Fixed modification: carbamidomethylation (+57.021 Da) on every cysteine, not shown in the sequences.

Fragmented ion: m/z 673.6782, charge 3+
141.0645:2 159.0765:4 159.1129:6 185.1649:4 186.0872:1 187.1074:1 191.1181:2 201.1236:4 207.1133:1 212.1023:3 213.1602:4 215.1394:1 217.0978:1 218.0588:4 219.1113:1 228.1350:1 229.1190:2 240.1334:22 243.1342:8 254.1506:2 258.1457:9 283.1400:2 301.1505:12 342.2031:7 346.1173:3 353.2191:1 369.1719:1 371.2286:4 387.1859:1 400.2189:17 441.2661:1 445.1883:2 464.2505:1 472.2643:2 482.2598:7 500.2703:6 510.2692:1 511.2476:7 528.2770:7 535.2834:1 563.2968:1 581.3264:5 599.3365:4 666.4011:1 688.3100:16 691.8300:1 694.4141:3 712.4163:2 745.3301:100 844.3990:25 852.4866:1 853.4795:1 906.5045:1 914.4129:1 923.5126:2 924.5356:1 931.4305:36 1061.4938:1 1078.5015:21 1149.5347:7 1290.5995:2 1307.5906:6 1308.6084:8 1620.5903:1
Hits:
1. GTVLEVLGTAFSVGCQVD[Dehydrated]GK (90%)
PTMs: dehydration on D18 | Matched intensity: 88%
Peak assignments:
141.0645 2 b2-H2O+
159.0765 4 b2+
159.1129 6 n/a
185.1649 4 int VL-CO
186.0872 1 n/a
187.1074 1 y2-NH3+
191.1181 2 int AF-CO
201.1236 4 int TV
207.1133 1 n/a
212.1023 3 n/a
213.1602 4 int VL
215.1394 1 int LE-CO
217.0978 1 n/a
218.0588 4 int GC
219.1113 1 int AF
228.1350 1 int QV
229.1190 2 int EV
240.1334 22 b3-H2O+
243.1342 8 int LE
254.1506 2 n/a
258.1457 9 b3+
283.1400 2 y3-H2O+
301.1505 12 y3+
342.2031 7 int VLE
346.1173 3 int GCQ
353.2191 1 b4-H2O+
369.1719 1 n/a
371.2286 4 b4+
387.1859 1 n/a
400.2189 17 y4+
441.2661 1 n/a
445.1883 2 int VGCQ
464.2505 1 n/a
472.2643 2 n/a
482.2598 7 b5-H2O+
500.2703 6 b5+
510.2692 1 y5-H2O+
511.2476 7 y5-NH3+
528.2770 7 y5+
535.2834 1 n/a
563.2968 1 n/a
581.3264 5 b6-H2O+
599.3365 4 b6+
666.4011 1 n/a
688.3100 16 y6+
691.8300 1 n/a
694.4141 3 b7-H2O+
712.4163 2 n/a
745.3301 100 y7+
844.3990 25 y8+
852.4866 1 b9-H2O+
853.4795 1 n/a
906.5045 1 n/a
914.4129 1 n/a
923.5126 2 b10-H2O+
924.5356 1 n/a
931.4305 36 y9+
1061.4938 1 n/a
1078.5015 21 y10+
1149.5347 7 y11+
1290.5995 2 n/a
1307.5906 6 n/a
1308.6084 8 n/a
1620.5903 1 n/a

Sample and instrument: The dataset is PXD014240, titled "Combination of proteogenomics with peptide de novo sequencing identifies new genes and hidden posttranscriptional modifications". Organism of origin: Sordaria macrospora. enzyme=trypsin.